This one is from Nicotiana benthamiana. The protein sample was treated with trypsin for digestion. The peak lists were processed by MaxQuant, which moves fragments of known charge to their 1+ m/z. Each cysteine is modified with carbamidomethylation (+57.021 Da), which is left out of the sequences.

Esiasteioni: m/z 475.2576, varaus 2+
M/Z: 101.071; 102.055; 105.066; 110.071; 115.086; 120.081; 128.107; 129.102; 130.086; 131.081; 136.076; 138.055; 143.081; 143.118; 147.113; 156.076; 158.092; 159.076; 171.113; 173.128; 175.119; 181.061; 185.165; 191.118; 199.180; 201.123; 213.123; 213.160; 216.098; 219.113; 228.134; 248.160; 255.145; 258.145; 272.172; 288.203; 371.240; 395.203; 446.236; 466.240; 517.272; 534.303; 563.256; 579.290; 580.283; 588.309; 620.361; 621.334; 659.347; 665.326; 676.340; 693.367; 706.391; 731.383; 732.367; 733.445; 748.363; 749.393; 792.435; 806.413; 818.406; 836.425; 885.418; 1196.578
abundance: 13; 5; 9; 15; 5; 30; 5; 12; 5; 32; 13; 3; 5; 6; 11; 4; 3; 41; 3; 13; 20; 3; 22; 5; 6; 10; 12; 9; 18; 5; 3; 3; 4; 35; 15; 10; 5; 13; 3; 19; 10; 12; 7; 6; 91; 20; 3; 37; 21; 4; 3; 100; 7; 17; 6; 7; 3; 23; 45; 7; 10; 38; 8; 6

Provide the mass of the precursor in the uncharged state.
The m/z less the proton mass (1.00728), all multiplied by 2, is 948.501 Da.

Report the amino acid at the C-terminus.
Arginine [R].

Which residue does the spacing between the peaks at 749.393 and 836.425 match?
Observed difference: 87.032. Matching residue: serine (S). Residue mass: 87.032.

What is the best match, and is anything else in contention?
ISQSYVPR
How sure: confident
Alternative assignments: none found

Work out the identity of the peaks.
175.119 (y1), 272.172 (y2), 371.240 (y3), 534.303 (y4), 621.334 (y5), 749.393 (y6), 836.425 (y7), 201.123 (b2), 158.092 (y1-NH3), 255.145 (y2-NH3), 517.272 (y4-NH3), 731.383 (y6-H2O), 732.367 (y6-NH3), 173.128 (a2), 101.071 (imm. Q), 136.076 (imm. Y)

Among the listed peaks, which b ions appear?
b2.